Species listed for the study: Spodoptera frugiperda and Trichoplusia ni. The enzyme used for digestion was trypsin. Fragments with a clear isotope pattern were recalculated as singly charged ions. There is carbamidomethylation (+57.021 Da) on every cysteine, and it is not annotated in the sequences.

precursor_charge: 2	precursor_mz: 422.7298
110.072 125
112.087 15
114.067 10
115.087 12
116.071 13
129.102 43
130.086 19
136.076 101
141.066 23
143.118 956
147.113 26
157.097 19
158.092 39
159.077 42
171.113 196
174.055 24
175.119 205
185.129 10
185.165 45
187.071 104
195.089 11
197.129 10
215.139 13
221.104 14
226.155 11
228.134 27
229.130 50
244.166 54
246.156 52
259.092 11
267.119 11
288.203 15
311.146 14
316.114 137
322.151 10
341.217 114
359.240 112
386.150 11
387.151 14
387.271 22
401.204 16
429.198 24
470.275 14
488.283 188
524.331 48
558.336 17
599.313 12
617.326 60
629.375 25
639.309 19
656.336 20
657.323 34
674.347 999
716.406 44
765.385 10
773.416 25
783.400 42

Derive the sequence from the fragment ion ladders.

The uncharged mass of the precursor at m/z 422.7298 (2+) is 843.445 Da.

The y series goes from the C-terminus, and its starting value is water plus a proton (19.018):
y1 175.119: +156.101 = R
y2 246.156: +71.037 = A
y3 359.240: +113.084 = L/I
y4 488.283: +129.043 = E
y5 617.326: +129.043 = E
y6 674.347: +57.021 = G
y7 773.416: +99.069 = V
The whole peptide (MH+) lies 71.04 above the last y ion, matching A

The b series goes from the N-terminus, and its starting value is a proton (1.007):
b2 171.113: +170.106 = a gap (could be A + V, or G + L/I, in either order)
b3 228.134: +57.021 = G

The peptide in the match is AVGEEIAR, at 843.445 Da by calculation. The steps do not tell L from I, so the letters chosen there are not shown by the ladders.

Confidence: 99%
Peak annotations: 112.087 -> imm R-NH3; 129.102 -> VG-CO internal; 143.118 -> a2; 157.097 -> VG internal; 158.092 -> y1-NH3; 159.077 -> GE-CO internal; 171.113 -> b2; 175.119 -> y1; 185.129 -> IA internal; 187.071 -> GE internal; 228.134 -> b3; 229.130 -> y2-NH3; 246.156 -> y2; 259.092 -> EE internal; 316.114 -> GEE internal; 359.240 -> y3; 429.198 -> GEEI internal; 470.275 -> y4-H2O; 488.283 -> y4; 617.326 -> y5; 656.336 -> y6-H2O; 657.323 -> y6-NH3; 674.347 -> y6; 773.416 -> y7